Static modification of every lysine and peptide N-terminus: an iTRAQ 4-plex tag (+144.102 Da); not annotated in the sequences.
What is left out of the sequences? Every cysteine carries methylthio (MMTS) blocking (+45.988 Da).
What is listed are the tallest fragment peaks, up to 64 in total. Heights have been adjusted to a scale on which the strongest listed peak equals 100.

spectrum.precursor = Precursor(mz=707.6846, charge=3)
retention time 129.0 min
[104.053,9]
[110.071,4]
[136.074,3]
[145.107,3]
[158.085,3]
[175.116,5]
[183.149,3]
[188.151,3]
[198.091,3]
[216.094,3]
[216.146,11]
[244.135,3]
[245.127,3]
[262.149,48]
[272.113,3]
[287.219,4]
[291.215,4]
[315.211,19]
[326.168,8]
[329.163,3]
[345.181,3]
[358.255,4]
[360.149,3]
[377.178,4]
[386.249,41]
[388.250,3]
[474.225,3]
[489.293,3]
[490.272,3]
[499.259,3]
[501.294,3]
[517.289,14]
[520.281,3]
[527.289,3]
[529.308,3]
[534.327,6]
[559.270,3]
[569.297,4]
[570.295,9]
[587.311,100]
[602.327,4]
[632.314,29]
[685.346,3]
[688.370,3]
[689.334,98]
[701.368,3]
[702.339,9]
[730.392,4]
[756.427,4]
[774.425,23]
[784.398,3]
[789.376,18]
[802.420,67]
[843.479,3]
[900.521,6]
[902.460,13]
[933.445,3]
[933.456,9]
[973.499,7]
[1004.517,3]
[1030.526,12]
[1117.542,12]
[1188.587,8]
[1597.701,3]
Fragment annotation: 175.116 -> y1; 262.149 -> y2; 377.178 -> y3; 490.272 -> y4; 587.311 -> y5; 702.339 -> y6; 789.376 -> y7; 902.460 -> y8; 973.499 -> y9; 1030.526 -> y10; 1117.542 -> y11; 559.270 -> y11++; 1188.587 -> y12; 216.146 -> b1; 315.211 -> b2; 386.249 -> b3; 517.289 -> b4; 632.314 -> b5; 689.334 -> b6; 802.420 -> b7; 933.456 -> b8; 1004.517 -> b9; 244.135 -> y2-H2O; 245.127 -> y2-NH3; 360.149 -> y3-NH3; 569.297 -> y5-H2O; 570.295 -> y5-NH3; 784.398 -> b7-H2O; 188.151 -> a1; 287.219 -> a2; 358.255 -> a3; 489.293 -> a4; 774.425 -> a7; 326.168 -> int. DPL; 104.053 -> imm M; 145.107 -> intact tag
First choice: AVAMDGLMASGALSDPLDSR, 99%
Elemental formula: C85[13C]3H149N24[15N]O31S2; Share of listed intensity explained: 87%; Cleavages seen: 19 of 19; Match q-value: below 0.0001; Protein: PspA/IM30 family protein (DN052_15695, A0A2W1KBP1); Location: 184-203; Organism: Acidithiobacillus ferrooxidans

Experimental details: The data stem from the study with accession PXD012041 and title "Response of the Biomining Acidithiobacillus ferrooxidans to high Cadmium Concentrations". The sample derives from Acidithiobacillus ferrooxidans ATCC 53993. Peptides were generated by digestion with trypsin. Instrument used: TripleTOF 5600.